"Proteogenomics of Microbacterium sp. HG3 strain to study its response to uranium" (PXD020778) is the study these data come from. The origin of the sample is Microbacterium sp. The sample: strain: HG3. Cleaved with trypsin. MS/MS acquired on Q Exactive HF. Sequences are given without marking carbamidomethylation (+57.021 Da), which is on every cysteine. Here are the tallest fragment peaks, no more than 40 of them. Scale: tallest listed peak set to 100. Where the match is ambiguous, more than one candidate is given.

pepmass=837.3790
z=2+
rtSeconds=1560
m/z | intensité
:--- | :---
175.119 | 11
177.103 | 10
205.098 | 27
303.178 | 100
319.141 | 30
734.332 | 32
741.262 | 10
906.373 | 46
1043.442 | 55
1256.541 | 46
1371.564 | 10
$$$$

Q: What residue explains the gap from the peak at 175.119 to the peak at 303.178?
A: Gap 128.059: glutamine (Q), residue mass 128.059.

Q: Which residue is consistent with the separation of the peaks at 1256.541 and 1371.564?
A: Subtraction gives 115.023, which matches the residue mass of aspartate (D) (115.027).

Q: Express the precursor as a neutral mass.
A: Neutral mass = 2 × (m/z − 1.00728) = 1672.743 Da.

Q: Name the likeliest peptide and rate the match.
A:
1) GFNVGGVHGDMGQDQR	99%

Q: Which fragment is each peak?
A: 175.12 (y1); 177.10 (a2); 205.10 (b2); 303.18 (y2); 319.14 (b3); 734.33 (y6); 906.37 (y8); 1043.44 (y9); 1256.54 (b13); 1371.56 (b14)

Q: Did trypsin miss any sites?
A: None present.